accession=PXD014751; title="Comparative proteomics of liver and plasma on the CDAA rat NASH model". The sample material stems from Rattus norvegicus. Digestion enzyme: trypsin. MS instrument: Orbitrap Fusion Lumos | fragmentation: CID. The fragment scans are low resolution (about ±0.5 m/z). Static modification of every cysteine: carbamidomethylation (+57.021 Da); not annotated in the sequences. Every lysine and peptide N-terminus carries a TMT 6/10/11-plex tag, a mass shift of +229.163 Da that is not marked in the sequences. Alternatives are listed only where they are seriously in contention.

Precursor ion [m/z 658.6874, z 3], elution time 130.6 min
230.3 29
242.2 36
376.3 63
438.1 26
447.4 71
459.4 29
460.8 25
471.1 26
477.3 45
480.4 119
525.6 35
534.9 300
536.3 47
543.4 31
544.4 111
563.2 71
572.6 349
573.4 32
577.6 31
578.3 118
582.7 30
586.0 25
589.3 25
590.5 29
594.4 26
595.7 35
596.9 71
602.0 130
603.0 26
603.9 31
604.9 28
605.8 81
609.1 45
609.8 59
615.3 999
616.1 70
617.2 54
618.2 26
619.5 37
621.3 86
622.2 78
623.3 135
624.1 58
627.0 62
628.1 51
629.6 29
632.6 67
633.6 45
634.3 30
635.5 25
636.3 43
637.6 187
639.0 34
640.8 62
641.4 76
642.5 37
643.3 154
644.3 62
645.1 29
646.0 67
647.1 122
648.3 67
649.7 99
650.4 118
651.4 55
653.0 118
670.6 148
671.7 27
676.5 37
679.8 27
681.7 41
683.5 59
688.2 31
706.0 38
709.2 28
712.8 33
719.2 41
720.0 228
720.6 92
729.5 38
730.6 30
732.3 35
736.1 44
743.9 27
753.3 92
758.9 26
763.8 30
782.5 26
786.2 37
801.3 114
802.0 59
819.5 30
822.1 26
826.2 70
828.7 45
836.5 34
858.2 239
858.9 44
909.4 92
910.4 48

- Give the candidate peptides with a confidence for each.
  GCGPEKDHVYLQL (near certain, 99%)

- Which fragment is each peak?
  m/z 480.4: b9+++
m/z 534.9: b10+++
m/z 536.3: y4
m/z 544.4: b6++
m/z 572.6: b11+++
m/z 602.0: b7++
m/z 615.3: b12+++
m/z 623.3: y8++
m/z 653.0: parent-H2O+++
m/z 670.6: b8++
m/z 720.0: b9++
m/z 801.3: b10++
m/z 858.2: b11++

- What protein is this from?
  Succinate dehydrogenase [ubiquinone] flavoprotein subunit, mitochondrial (Sdha, Q920L2), residues 348 to 360.

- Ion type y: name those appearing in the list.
  y4 and y8.